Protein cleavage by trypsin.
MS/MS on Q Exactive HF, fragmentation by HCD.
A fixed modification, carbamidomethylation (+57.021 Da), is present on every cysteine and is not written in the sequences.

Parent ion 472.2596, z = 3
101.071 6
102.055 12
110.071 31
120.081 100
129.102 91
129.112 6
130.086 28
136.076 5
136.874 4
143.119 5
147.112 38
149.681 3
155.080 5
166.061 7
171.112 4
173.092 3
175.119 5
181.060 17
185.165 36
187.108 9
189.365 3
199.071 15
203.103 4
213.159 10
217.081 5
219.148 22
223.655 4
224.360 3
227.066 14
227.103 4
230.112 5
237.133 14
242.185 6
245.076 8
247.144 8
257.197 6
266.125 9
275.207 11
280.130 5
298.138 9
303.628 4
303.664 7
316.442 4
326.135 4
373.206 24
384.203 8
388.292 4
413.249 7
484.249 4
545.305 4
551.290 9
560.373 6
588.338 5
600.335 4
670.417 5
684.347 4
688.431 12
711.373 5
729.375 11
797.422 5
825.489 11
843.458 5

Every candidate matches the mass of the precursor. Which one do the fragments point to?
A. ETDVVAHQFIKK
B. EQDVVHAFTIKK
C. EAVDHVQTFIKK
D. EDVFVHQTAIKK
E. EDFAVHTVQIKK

The answer is D.

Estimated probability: 0.99
Peaks accounted for:
imm(Q) 101.071
a1+ 102.055
imm(H) 110.071
imm(F) 120.081
y1-H2O+ 129.102
y1-NH3+ 130.086
y1+ 147.112
int TA-H2O 155.080
int TA 173.092
a2+ 217.081
int VF-CO 219.148
b2-H2O+ 227.066
int QT 230.112
int VH 237.133
int IK 242.185
b2+ 245.076
int VF 247.144
y2-H2O+ 257.197
int HQ 266.125
y2+ 275.207
b3-H2O+ 326.135
int FVH 384.203
y3+ 388.292
y7++ 413.249
y5+ 560.373
y6-H2O+ 670.417
y6+ 688.431
y7+ 825.489